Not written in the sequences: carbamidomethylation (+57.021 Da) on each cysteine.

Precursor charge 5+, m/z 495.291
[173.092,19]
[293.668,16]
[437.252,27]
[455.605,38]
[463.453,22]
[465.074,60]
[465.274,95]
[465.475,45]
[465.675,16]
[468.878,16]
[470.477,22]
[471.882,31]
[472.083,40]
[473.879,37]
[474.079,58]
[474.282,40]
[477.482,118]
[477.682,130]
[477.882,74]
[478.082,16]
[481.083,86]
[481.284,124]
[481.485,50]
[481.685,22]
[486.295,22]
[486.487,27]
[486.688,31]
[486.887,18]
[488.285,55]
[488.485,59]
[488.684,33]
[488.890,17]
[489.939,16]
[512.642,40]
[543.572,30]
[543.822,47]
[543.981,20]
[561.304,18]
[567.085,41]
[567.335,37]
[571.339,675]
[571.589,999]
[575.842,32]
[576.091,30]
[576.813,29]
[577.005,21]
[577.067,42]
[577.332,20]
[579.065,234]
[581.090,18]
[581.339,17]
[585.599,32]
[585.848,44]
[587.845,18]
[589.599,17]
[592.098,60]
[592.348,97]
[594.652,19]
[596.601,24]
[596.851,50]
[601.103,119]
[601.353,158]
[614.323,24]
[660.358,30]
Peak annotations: no ion series assigned
Proposed peptide: unknown

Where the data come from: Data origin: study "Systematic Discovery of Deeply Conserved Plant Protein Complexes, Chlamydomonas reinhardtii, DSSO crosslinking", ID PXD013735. Derived from Chlamydomonas reinhardtii. Conditions of this sample: run type: fraction series; strain: UTEX 90; material: whole-cell native extract; treatment: DSSO crosslinking (0.5 mM, 1 hour); extract: size exclusion chromatography fraction of native extract; fraction: SEC fraction 6. The digestion used chymotrypsin. Peptides were fragmented with CID and the spectra were recorded on Orbitrap Fusion Lumos.